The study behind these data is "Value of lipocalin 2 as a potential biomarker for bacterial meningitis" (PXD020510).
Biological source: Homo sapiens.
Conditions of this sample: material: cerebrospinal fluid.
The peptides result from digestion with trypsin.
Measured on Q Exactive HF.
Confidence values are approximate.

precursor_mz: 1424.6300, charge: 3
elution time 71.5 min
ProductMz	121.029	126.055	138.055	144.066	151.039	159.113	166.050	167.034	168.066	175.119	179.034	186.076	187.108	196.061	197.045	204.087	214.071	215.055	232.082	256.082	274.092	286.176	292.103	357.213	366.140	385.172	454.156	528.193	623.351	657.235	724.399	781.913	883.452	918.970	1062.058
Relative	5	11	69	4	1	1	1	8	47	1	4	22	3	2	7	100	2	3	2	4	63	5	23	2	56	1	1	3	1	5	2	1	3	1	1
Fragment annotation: no assignments
Potential peptides: unidentified